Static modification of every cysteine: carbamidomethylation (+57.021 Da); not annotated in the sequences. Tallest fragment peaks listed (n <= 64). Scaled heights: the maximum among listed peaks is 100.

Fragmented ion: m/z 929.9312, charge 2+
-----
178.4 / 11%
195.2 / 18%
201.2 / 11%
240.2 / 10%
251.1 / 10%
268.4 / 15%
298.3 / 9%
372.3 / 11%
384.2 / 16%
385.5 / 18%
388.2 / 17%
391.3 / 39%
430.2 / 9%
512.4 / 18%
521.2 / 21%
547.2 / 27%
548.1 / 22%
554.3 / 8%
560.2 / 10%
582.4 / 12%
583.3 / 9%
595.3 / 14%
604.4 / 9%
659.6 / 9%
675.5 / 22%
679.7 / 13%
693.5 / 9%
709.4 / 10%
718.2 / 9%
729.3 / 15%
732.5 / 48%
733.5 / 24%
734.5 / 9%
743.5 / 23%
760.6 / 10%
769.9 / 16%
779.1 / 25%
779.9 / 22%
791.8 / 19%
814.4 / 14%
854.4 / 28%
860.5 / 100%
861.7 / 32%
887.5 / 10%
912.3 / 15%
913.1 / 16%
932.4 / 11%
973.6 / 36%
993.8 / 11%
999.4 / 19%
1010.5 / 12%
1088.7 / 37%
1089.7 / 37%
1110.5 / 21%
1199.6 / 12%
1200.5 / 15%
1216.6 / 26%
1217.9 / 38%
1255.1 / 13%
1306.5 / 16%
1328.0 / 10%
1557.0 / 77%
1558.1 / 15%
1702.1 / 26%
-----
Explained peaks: a4 at 372.3, y3 at 391.3, y5 at 547.2, y6 at 675.5, y7 at 732.5, y7 M+1 at 733.5, a7 at 743.5, y14^2 at 779.1, y8 at 860.5, y8 M+1 at 861.7, y9 at 973.6, b9 at 999.4, y10 at 1088.7, b10-NH3 at 1110.5, y11-NH3 at 1199.6, y11 at 1216.6, y14 at 1557.0, y14 M+1 at 1558.1
Peptide call: TSNPDQQDLQGQGVSER 0.99
Mods: none
Elemental formula: C73H119N25O32
Matched intensity: 47%
Neutral mass: 1857.848 Da

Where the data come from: The proteins underwent trypsin digestion. Fragmented using HCD. MS2 resolution: low (0.5 m/z tolerance).